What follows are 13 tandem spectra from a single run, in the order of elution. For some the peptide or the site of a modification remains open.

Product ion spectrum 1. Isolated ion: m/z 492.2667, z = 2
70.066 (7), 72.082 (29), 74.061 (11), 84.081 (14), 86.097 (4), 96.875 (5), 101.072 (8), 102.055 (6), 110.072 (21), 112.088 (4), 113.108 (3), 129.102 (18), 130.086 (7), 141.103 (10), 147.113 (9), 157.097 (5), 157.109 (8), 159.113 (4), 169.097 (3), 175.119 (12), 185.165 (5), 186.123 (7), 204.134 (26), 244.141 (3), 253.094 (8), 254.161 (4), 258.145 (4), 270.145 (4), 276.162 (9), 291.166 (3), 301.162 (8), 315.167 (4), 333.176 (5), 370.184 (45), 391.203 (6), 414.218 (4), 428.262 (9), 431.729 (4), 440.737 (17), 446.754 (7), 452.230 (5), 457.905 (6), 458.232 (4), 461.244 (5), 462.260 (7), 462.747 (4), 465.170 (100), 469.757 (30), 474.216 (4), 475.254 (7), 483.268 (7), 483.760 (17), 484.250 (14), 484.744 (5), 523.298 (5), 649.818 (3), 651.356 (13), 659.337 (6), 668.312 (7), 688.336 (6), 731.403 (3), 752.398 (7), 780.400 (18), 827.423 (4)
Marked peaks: 204.134 y1 +K(+57.02); 333.176 y2 +E; 827.423 y7; 414.218 y7++; 254.161 b2 +RP; 523.298 b5 +PTA; 651.356 b6 +Q; 780.400 b7 +E; 186.123 y1-H2O; 315.167 y2-H2O; 70.066 imm P; 74.061 imm T; 101.072 imm Q; 102.055 imm E; 112.088 imm R-NH3
Best candidate: RPPTAQEK(+57.02) (prob. 25%); RPPTAQE(+57.02)K (prob. 15%)
The fragments leave the site open.
Measured neutral mass: 982.519 Da

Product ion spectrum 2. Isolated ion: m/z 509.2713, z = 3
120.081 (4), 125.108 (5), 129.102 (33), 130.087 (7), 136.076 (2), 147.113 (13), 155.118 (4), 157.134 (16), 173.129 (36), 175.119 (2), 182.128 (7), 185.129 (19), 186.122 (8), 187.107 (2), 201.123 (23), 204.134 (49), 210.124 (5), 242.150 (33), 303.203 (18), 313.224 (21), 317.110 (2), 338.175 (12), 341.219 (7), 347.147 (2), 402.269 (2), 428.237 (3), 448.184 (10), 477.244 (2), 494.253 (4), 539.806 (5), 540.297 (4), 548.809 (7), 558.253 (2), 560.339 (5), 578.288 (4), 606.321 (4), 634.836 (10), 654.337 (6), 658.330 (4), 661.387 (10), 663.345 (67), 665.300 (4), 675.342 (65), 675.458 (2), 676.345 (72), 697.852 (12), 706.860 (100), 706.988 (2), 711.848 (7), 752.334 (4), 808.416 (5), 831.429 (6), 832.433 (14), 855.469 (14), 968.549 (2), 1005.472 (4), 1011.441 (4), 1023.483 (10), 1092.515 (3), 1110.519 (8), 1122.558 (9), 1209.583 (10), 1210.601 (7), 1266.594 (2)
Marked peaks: 147.113 y1 +K; 204.134 y2 +G; 303.203 y3 +V; 402.269 y4 +V; 560.339 y6 +GT; 661.387 y7 +T; 855.469 y8 +H(+57.02); 428.237 y8++; 968.549 y9 +L; 548.809 y10++ +Q; 606.321 y11++ +D; 634.836 y12++ +G; 663.345 y13++ +G; 706.860 y14++ +S; 201.123 b2 +LS; 558.253 b6; 1023.483 b10; 129.102 y1-H2O; 130.087 y1-NH3; 186.122 y2-H2O; 187.107 y2-NH3; 539.806 y10-H2O++; 540.297 y10-NH3++; 654.337 y13-H2O++; 697.852 y14-H2O++; 1005.472 b10-H2O; 173.129 a2; 242.150 int(QL); 317.110 int(SGGD)
Best candidate: LSGGDQLH(+57.02)TGTVVGK (prob. 90%)
PTMs: carbamidomethylation on H8 | Matched intensity: 58% | Bonds covered: 14 of 14 | Measured neutral mass: 1524.792 Da | Residues the ladder does not order: none

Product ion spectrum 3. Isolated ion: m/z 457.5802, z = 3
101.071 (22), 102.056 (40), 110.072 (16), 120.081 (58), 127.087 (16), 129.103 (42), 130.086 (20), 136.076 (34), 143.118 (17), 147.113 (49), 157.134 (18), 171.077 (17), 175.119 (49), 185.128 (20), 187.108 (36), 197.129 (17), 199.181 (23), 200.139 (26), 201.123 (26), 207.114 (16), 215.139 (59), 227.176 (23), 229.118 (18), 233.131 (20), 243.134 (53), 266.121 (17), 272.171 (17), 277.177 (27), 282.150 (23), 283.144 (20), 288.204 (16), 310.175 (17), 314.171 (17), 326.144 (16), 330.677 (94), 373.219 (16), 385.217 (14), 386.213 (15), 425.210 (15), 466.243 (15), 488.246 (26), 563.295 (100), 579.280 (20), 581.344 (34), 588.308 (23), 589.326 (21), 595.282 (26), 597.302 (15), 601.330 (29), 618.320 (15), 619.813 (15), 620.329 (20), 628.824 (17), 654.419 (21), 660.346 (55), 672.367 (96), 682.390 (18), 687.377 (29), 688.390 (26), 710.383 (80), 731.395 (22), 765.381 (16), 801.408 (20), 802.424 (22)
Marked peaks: 175.119 y1 +R; 466.243 y3 +YQ; 563.295 y4 +P; 282.150 y4++; 660.346 y5 +P; 330.677 y5++; 628.824 y10++; 229.118 b2 +LD; 385.217 b3 +R; 581.344 b5 +PV; 710.383 b6 +E; 619.813 y10-H2O++; 201.123 a2; 682.390 a6; 101.071 imm Q; 102.056 imm E; 136.076 imm Y
Best candidate: LDRPVEPPYQR picked at isotope +1 (prob. 99%)
PTMs: none | Matched intensity: 36% | Bonds covered: 8 of 10 | Measured neutral mass: 1369.719 Da (M+1 peak) | Residues the ladder does not order: P4-V5, Y9-Q10

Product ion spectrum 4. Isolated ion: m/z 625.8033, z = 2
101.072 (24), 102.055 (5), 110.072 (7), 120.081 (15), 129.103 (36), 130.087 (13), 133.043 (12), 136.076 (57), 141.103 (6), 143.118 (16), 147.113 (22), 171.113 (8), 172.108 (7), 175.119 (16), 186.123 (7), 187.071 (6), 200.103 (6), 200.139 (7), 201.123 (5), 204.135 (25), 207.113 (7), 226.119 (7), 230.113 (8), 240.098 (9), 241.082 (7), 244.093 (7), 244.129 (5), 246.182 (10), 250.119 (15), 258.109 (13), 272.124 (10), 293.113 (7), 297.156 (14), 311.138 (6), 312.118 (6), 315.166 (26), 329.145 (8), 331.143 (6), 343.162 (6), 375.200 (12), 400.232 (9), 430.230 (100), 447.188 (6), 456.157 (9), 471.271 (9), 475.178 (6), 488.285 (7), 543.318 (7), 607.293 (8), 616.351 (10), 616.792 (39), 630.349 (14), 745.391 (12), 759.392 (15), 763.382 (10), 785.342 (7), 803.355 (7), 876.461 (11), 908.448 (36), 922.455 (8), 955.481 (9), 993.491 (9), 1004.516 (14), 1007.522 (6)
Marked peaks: 147.113 y1 +K; 430.230 y3 +PE(+57.02); 543.318 y4 +I; 630.349 y5 +S; 759.392 y6 +E; 922.455 y7 +Y; 993.491 y8 +A; 258.109 b2 +QE; 329.145 b3 +A; 129.103 y1-H2O; 130.087 y1-NH3; 315.166 y2-H2O; 240.098 b2-H2O; 241.082 b2-NH3; 311.138 b3-H2O; 312.118 b3-NH3; 475.178 b4-NH3; 803.355 b7-H2O; 101.072 a1; 230.113 a2; 616.792 precursor-H2O++; 201.123 int(SI); 293.113 int(YE); 102.055 imm E; 136.076 imm Y
Best candidate: QEAYESIPE(+57.02)K (prob. 75%)
Measured neutral mass: 1249.592 Da

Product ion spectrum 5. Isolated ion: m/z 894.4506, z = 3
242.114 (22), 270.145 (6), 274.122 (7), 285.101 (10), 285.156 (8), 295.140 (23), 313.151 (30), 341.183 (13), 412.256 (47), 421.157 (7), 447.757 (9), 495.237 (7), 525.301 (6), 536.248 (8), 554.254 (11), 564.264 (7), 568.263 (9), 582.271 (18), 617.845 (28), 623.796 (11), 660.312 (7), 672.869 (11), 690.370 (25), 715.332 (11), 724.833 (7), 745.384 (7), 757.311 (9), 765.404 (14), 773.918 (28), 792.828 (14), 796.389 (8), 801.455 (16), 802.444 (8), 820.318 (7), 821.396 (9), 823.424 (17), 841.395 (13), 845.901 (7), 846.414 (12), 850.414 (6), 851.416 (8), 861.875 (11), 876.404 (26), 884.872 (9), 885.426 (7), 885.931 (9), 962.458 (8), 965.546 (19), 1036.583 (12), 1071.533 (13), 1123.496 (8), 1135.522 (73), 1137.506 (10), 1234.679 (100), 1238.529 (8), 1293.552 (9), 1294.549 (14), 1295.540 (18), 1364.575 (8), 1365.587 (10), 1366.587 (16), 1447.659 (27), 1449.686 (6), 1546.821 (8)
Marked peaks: 412.256 y4; 447.757 y10++; 965.546 y11 +A; 1036.583 y12 +A; 1234.679 y14 +PT; 617.845 y14++; 1546.821 y17 +PSQ; 773.918 y17++; 285.101 b2 +M(+15.99)H; 495.237 b4 +PI; 582.271 b5 +S; 1135.522 b11; 568.263 b11++; 660.312 b13++ +PS; 1447.659 b14 +Q; 672.869 y15-H2O++; 765.404 y17-NH3++; 564.264 b5-H2O; 876.404 b9-H2O; 715.332 b14-H2O++; 885.426 b18-H2O++; 242.114 int(P(+15.99)Q); 270.145 int(PTA); 285.156 int(AAAA); 313.151 int(AP(+15.99)Q); 341.183 int(PTAA); 554.254 int(P(+15.99)QPSQ); 885.931 b18-H2O++ 13C
Best candidate: M(+15.99)HPISPGSAP(+15.99)QPSQPTAAPTAAAAPPAK (prob. 25%); M(+15.99)HPISP(+15.99)GSAPQPSQPTAAPTAAAAPPAK (prob. 10%)
The fragments leave the site open.
Measured neutral mass: 2680.330 Da

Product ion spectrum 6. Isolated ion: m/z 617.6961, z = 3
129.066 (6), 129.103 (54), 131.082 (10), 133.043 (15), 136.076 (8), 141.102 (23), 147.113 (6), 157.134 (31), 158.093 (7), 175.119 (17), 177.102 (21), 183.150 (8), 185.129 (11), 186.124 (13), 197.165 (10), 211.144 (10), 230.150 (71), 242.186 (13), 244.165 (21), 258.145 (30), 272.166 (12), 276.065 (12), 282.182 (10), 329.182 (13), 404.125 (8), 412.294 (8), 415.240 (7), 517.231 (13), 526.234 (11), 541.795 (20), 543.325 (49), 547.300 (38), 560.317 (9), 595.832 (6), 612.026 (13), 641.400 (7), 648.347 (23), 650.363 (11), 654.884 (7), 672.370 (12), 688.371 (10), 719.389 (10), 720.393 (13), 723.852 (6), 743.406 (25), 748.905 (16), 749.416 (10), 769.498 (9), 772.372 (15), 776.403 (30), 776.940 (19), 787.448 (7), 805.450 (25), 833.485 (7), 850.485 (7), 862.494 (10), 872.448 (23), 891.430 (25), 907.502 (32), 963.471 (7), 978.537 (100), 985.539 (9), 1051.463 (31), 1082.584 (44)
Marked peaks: 175.119 y1 +R; 543.325 y5; 272.166 y5++; 672.370 y6 +E; 743.406 y7 +A; 872.448 y8 +E; 985.539 y9 +L; 1082.584 y10 +P; 541.795 y10++; 720.393 y14++; 776.940 y15++ +I; 833.485 y16++ +L; 412.294 b3 +K(+57.02)LI; 641.400 b6 +GAT; 769.498 b7 +K; 654.884 b12++; 158.093 y1-NH3; 186.124 y3-H2O++; 282.182 b2-NH3; 141.102 b2-H2O++; 612.026 precursor-NH3+++
Best candidate: K(+57.02)LIGATKPLEAEPGTIR (prob. 45%); (+57.02)-KLIGATKPLEAEPGTIR (prob. 15%); KLIGATK(+57.02)PLEAEPGTIR (prob. 5%)
The fragments leave the site open.
Measured neutral mass: 1850.066 Da

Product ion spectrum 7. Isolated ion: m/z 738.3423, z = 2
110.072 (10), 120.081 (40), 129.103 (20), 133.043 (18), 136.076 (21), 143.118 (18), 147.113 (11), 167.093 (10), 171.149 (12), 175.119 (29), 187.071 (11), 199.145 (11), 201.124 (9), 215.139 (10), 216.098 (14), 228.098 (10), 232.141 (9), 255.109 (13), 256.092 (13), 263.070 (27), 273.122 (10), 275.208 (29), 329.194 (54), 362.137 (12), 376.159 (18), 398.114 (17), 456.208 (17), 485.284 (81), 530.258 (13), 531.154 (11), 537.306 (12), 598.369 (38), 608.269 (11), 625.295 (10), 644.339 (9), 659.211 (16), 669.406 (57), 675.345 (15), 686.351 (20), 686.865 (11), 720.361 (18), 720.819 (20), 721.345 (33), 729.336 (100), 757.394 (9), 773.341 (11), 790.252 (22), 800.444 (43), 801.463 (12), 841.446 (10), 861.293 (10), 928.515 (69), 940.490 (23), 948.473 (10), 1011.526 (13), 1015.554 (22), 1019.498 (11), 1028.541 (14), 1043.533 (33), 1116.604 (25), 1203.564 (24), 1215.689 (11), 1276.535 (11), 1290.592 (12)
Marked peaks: 175.119 y1 +R; 329.194 y3 +GP; 485.284 y5 +GV; 598.369 y6 +I; 669.406 y7 +A; 800.444 y8 +M; 1043.533 y10 +DQ; 1203.564 y11 +C(+57.02); 1290.592 y12 +S; 273.122 b2 +(+57.02)-QS; 255.109 b2-H2O; 256.092 b2-NH3; 531.154 b4-NH3; 659.211 b5-NH3; 790.252 b6-NH3; 861.293 b7-NH3; 729.336 precursor-H2O++; 133.043 imm C(cam)
Best candidate: (+57.02)-QSC(+57.02)DQMAIGVGPR (prob. 45%)
Measured neutral mass: 1474.670 Da

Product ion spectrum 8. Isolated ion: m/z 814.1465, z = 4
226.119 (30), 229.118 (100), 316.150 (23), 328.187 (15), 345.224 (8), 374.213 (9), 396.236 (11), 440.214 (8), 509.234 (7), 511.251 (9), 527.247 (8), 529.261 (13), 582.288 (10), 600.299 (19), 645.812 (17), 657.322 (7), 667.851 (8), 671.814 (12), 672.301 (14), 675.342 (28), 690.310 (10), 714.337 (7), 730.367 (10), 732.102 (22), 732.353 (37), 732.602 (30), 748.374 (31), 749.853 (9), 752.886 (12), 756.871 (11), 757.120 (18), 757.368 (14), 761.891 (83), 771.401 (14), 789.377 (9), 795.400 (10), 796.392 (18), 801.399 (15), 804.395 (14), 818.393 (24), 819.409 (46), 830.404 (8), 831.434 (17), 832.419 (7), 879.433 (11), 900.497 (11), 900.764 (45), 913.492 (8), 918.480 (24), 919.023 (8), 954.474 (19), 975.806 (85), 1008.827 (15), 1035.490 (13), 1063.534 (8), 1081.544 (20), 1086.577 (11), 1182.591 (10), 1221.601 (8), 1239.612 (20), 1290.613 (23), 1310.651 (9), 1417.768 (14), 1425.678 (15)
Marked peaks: 1035.490 y9; 1290.613 y12 +PAS; 645.812 y12++; 714.337 y13++ +H; 900.764 y24+++; 975.806 y26+++ +PQ; 732.102 y26++++; 1008.827 y27+++ +V; 756.871 y27++++; 229.118 b2 +VE; 328.187 b3 +V; 804.395 b8-H2O; 732.353 y26++++ 13C; 732.602 y26++++ 13C2; 757.120 y27++++ 13C; 757.368 y27++++ 13C2
Best candidate: VEVPQPDGSRFEEEILHPASPGSVYHM(+15.99)TK picked at isotope +1 (prob. 30%); VEVPQPDGSRFEEEILHPASP(+15.99)GSVYHMTK picked at isotope +1 (prob. 15%); VEVPQ(+0.98)PDGSRFEEEILHPASPGSVYHM(+15.99)TK (prob. 5%)
Measured neutral mass: 3252.557 Da (M+1 peak)

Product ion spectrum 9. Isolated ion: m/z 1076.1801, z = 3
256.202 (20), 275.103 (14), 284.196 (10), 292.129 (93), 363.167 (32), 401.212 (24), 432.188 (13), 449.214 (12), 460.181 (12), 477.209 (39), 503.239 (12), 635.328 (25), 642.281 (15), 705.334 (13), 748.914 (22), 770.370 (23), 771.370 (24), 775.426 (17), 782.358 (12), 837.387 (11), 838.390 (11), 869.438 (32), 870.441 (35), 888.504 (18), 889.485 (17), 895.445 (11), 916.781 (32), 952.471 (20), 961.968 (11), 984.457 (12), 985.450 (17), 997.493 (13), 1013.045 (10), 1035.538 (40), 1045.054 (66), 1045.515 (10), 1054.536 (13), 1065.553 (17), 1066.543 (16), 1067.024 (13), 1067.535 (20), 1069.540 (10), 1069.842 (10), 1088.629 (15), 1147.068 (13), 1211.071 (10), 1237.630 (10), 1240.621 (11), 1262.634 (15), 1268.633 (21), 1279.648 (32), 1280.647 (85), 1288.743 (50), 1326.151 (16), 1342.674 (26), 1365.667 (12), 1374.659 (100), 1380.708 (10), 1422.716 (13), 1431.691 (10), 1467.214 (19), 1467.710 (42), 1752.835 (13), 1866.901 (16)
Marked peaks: 401.212 y3 +PER; 635.328 y5 +PH; 782.358 y6 +M(+15.99); 895.445 y7 +L; 952.471 y8 +G; 1065.553 y9 +L; 1422.716 y13; 1752.835 y16 +TND; 961.968 y18++ +GI; 997.493 y19++ +A; 1147.068 y22++ +ADI; 1268.633 y25++ +GSV; 1326.151 y26++ +N(+0.98); 1374.659 y27++ +P; 1431.691 y28++ +N; 1467.214 y29++ +A; 292.129 b2 +YQ; 363.167 b3 +A; 477.209 b4 +N; 1045.515 y20-NH3++; 1342.674 y27-CH4SO++; 1365.667 y27-H2O++; 275.103 b2-NH3; 460.181 b4-NH3; 985.450 b10-H2O; 449.214 a4; 1069.842 precursor-NH3+++; 284.196 int(LGL); 1467.710 y29++ 13C
Best candidate: YQANPN(+0.98)GSVADIAGITNDSGNVLGLM(+15.99)PHPER picked at isotope +2 (prob. 90%)
PTMs: deamidation on N6 and oxidation on M26 | Matched intensity: 47% | Bonds covered: 16 of 30 | Measured neutral mass: 3225.518 Da (M+2 peak) | Residues the ladder does not order: Y1-Q2, G7-V9, A10-I12, G14-I15, T16-D18, S19-V22, P27-H28, P29-R31

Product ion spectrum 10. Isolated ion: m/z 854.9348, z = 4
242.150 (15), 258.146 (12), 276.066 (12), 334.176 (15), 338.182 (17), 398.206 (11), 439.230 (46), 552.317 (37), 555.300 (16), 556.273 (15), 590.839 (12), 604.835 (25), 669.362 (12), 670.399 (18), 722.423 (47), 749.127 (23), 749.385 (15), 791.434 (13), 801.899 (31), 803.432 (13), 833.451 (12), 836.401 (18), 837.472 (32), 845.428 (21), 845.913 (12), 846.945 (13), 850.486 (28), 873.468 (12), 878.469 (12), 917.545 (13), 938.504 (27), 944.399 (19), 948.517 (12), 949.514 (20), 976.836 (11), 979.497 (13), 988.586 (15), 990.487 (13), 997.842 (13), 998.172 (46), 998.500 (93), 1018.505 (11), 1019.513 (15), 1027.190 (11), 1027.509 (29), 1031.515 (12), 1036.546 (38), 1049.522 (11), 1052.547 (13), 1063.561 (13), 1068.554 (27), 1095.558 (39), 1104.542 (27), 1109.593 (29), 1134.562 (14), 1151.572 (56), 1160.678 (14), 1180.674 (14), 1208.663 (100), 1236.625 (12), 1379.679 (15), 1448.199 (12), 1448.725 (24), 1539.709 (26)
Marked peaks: 338.182 y2 +YR; 439.230 y3 +T; 552.317 y4 +L; 722.423 y6 +GL; 850.486 y7 +Q; 1036.546 y9 +GE; 1151.572 y10 +D; 1379.679 y12 +DI; 1539.709 y13 +C(+57.02); 1104.542 y20++; 1109.593 b11; 555.300 b11++; 1208.663 b12 +V; 604.835 b12++; 803.432 b16++; 846.945 b17++ +S; 833.451 y7-NH3; 1019.513 y9-NH3; 873.468 b18-H2O++; 1180.674 a12; 276.066 int(C(+57.02)D); 398.206 int(PATQ); 556.273 int(PATQSA)
Best candidate: TGIELRPGLDGVPATQSAIC(+57.02)DIDGEQGLLTYR picked at isotope +1 (prob. 90%)
PTMs: carbamidomethylation on C20 | Matched intensity: 44% | Bonds covered: 13 of 31 | Measured neutral mass: 3415.710 Da (M+1 peak) | Residues the ladder does not order: T1-G11, P13-Q16, A18-I19, D21-I22, G24-E25, G27-L28, Y31-R32

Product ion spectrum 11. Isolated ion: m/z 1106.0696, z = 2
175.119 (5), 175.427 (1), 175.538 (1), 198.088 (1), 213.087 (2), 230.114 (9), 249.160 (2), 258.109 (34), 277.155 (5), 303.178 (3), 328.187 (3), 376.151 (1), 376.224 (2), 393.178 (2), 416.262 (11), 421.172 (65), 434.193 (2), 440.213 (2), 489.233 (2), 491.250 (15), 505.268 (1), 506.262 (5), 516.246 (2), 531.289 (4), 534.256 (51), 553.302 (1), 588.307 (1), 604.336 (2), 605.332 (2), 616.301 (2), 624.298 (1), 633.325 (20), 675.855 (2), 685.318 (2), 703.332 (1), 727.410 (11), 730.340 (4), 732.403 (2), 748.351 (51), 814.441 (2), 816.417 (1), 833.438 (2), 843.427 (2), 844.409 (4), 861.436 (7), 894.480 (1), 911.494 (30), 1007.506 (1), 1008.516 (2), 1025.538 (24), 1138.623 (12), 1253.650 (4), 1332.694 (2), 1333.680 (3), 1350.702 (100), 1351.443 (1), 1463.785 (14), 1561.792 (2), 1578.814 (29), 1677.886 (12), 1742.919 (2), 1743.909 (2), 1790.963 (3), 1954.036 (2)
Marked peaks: 175.119 y1 +R; 303.178 y2 +Q; 416.262 y3 +L; 531.289 y4 +D; 727.410 y6 +PV; 814.441 y7 +S; 911.494 y8 +P; 1025.538 y9 +N; 1138.623 y10 +I; 1253.650 y11 +D; 1350.702 y12 +P; 675.855 y12++; 1463.785 y13 +L; 732.403 y13++; 1578.814 y14 +D; 1677.886 y15 +V; 1790.963 y16 +L; 1954.036 y17 +Y; 258.109 b2 +(+57.02)-AE; 421.172 b3 +Y; 534.256 b4 +L; 633.325 b5 +V; 748.351 b6 +D; 861.436 b7 +L; 1008.516 y9-NH3; 1332.694 y12-H2O; 1333.680 y12-NH3; 1561.792 y14-NH3; 516.246 b4-H2O; 730.340 b6-H2O; 843.427 b7-H2O; 230.114 a2; 393.178 a3; 506.262 a4; 605.332 a5; 833.438 a7; 213.087 int(PD); 249.160 int(YL-CO); 277.155 int(YL); 328.187 int(LVD); 376.224 int(YLV); 440.213 int(PDIN); 491.250 int(YLVD); 505.268 int(EYLV); 553.302 int(PVDLQ); 624.298 int(PDINPS)
Best candidate: (+57.02)-AEYLVDLPDINPSPVDLQR (prob. 60%); AE(+57.02)YLVDLPDINPSPVDLQR (prob. 10%)
The fragments leave the site open.
Measured neutral mass: 2210.125 Da

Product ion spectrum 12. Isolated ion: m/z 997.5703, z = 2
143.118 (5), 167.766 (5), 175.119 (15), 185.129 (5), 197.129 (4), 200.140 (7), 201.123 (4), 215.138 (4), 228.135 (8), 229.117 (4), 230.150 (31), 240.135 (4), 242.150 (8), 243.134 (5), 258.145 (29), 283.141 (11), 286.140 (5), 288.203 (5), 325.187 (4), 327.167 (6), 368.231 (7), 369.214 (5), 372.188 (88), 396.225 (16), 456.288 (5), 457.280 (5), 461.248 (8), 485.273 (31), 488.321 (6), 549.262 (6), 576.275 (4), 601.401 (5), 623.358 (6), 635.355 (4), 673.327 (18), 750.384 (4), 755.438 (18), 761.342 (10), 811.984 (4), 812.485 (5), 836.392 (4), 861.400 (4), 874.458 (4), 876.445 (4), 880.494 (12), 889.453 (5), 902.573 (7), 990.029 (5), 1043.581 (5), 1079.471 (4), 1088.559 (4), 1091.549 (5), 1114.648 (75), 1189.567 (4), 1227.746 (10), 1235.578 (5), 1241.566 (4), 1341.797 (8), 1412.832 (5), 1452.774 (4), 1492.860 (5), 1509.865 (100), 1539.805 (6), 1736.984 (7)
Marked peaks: 175.119 y1 +R; 288.203 y2 +L; 488.321 y4 +TV; 601.401 y5 +I; 902.573 y8 +TTV; 1114.648 y10 +PD; 1227.746 y11 +L; 1412.832 y13 +AN; 1509.865 y14 +P; 755.438 y14++; 811.984 y15++ +L; 1736.984 y16 +N; 258.145 b2 +(+57.02)-SI; 372.188 b3 +N; 485.273 b4 +L; 880.494 b8; 1492.860 y14-NH3; 240.135 b2-H2O; 635.355 b6-H2O; 750.384 b7-NH3; 230.150 a2; 457.280 a4; 197.129 int(IT-H2O); 200.140 int(IN-CO); 201.123 int(TV); 215.138 int(IT); 228.135 int(IN); 283.141 int(PAN); 325.187 int(NLP); 396.225 int(NLPA); 812.485 y15++ 13C
Best candidate: (+57.02)-SINLPANLPDTTVITVLR (prob. 70%)
Measured neutral mass: 1993.126 Da

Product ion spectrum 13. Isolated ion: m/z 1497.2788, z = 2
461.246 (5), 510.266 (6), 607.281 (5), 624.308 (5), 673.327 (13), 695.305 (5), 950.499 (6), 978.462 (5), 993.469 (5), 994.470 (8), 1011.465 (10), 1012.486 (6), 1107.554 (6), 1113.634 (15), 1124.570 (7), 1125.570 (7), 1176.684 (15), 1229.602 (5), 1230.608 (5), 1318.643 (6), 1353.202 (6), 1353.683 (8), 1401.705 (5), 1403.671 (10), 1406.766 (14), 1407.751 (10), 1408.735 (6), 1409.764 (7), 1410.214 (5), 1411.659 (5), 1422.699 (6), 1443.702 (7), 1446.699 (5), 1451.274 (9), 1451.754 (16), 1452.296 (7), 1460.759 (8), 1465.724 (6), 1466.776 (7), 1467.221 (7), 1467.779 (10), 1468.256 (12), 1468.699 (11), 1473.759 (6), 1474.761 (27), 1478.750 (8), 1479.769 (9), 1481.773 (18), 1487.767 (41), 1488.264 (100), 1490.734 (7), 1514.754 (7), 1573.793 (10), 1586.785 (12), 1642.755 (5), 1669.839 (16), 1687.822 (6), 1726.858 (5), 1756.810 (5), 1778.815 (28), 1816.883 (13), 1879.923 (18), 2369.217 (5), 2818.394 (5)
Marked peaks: 510.266 y4; 624.308 y5 +N; 950.499 y8 +NVI; 1176.684 y10 +LL; 1406.766 y12 +TE; 1879.923 y16; 1125.570 y19++ +LTR; 1353.202 y24++; 1409.764 y25++ +L; 1113.634 b11; 1586.785 b15; 1687.822 b16 +T; 1816.883 b17 +E; 2369.217 b22; 2818.394 b26; 607.281 y5-NH3; 1353.683 b13-NH3; 1669.839 b16-H2O; 1487.767 precursor-H2O++; 1488.264 precursor-NH3++
Best candidate: SSLPASLSLTRPC(+57.02)SETELLNVINATYR picked at isotope +1 (prob. 90%)
PTMs: carbamidomethylation on C13 | Matched intensity: 45% | Bonds covered: 11 of 26 | Measured neutral mass: 2992.543 Da (M+1 peak) | Residues the ladder does not order: P4-S8, L9-R11, P12-E15, N20-I22, A24-Y26

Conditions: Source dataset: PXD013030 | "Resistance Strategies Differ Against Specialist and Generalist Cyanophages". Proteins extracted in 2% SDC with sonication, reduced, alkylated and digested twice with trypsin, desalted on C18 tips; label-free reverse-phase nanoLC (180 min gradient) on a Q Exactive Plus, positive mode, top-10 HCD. Peptides were produced with trypsin as the protease. MS2 fragmentation method: HCD.